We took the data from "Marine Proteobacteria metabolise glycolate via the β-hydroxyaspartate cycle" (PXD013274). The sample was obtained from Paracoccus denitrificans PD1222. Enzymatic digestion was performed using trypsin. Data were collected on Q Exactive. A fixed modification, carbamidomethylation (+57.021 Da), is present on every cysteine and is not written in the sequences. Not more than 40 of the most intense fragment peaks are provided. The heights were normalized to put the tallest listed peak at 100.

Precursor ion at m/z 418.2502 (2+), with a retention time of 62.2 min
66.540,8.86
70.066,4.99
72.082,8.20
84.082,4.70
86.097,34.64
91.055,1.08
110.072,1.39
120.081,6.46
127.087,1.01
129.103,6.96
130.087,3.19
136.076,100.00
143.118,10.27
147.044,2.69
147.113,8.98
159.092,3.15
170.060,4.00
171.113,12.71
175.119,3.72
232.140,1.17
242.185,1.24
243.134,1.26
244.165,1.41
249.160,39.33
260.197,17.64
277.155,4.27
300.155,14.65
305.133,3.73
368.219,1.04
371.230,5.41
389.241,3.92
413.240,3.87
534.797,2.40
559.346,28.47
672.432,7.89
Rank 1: YLGIELK [99%]
Chemical formula: C40H66N8O11 | Theoretical neutral mass: 834.4851 Da | Mass error: +0.9 ppm | Backbone bonds with an ion: 5 of 6 | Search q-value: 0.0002 | Species: Paracoccus denitrificans
Peak annotations:
* 136.08 = Imm-Y
* 249.16 = a2
* 86.10 = Imm-L/I
* 559.35 = y5
* 260.20 = y2
* 300.16 = internal GIE
* 171.11 = internal LG
* 143.12 = internal LG-CO
* 147.11 = y1
* 672.43 = y6
* 129.10 = y1-H2O
* 371.23 = y3-H2O
* 84.08 = Imm-K-NH3
* 277.16 = b2
* 389.24 = y3
* 413.24 = internal LGIE
* 130.09 = y1-NH3
* 243.13 = internal IE
* 242.19 = y2-H2O